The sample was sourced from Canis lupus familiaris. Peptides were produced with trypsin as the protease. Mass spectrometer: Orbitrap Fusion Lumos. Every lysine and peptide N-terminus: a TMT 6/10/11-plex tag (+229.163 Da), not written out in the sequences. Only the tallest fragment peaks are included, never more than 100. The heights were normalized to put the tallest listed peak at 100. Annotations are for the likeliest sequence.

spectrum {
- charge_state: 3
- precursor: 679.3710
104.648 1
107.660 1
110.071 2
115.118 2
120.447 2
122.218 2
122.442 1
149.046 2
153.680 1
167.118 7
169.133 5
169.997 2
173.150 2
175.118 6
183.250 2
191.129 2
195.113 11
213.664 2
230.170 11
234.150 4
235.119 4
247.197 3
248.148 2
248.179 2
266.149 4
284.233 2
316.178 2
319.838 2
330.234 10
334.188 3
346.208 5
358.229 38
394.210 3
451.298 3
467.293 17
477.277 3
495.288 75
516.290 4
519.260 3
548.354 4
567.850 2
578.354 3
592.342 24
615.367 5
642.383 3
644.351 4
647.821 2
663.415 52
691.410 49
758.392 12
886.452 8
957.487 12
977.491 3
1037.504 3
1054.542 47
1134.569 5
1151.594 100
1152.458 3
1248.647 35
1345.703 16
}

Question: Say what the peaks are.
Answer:
175.118	y1 +R
516.290	y4 +NQV
644.351	y5 +Q
758.392	y6 +N
886.452	y7 +Q
957.487	y8 +A
1054.542	y9 +P
1151.594	y10 +P
1248.647	y11 +P
1345.703	y12 +P
358.229	b1 +Q
495.288	b2 +H
248.148	b2++
592.342	b3 +P
691.410	b4 +V
346.208	b4++
519.260	y9-NH3++
1134.569	y10-NH3
477.277	b2-H2O
330.234	a1
467.293	a2
663.415	a4
167.118	internal-PP-CO
195.113	internal-PP
235.119	internal-HP
266.149	internal-PPA
334.188	internal-HPV
394.210	internal-PPAQ
110.071	Imm-H
230.170	cleaved tag

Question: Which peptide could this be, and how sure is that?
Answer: QHPVPPPPAQNQNQVR - 99%

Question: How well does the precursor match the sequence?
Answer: From the calculated m/z, 679.3711, an error of -0.1 ppm follows.

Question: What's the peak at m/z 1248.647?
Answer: Ion y11 is the peak at m/z 1248.647: the last 11 residues (PPPAQNQNQVR), charge 1+.